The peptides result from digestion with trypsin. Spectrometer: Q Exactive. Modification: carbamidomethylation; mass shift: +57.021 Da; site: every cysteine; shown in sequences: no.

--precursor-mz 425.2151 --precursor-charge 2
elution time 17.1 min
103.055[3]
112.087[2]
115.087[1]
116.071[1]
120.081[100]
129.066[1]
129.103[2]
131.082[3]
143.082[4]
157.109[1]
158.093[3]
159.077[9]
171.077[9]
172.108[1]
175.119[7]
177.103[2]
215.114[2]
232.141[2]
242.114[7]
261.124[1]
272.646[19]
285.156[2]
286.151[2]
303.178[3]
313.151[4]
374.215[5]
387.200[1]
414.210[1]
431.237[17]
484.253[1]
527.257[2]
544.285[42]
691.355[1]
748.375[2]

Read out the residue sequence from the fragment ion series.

The neutral mass calculated from the precursor m/z 425.2151 and charge 2+ is 848.416 Da.

y ions read from the C-terminal end; the starting point is water plus a proton (19.018):
y1 175.119: +156.101 = R
y2 232.141: +57.022 = G
y3 303.178: +71.037 = A
y 544.285: +241.107 = a gap that this step does not resolve
y 691.355: +147.070 = F
y 748.375: +57.020 = G
Spacing between the final y ion and MH+: 101.05 = T

Result: TGF[gap 241.107]AGR, incomplete where a mass is shown.

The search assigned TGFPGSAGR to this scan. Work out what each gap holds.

PGS accounts for the 241.107 gap (calc. 241.106).
Its calculated mass is 848.414 Da, and the precursor gives 848.416.

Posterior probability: 0.99
Peak identities: 175.119 -> y1 | 232.141 -> y2 | 303.178 -> y3 | 544.285 -> y6 | 272.646 -> y6++ | 691.355 -> y7 | 748.375 -> y8 | 159.077 -> b2 | 157.109 -> y1-H2O | 158.093 -> y1-NH3 | 215.114 -> y2-NH3 | 286.151 -> y3-NH3 | 527.257 -> y6-NH3 | 131.082 -> a2 | 129.066 -> internal AG | 242.114 -> internal PGS | 313.151 -> internal PGSA | 112.087 -> immonium R-NH3 | 120.081 -> immonium F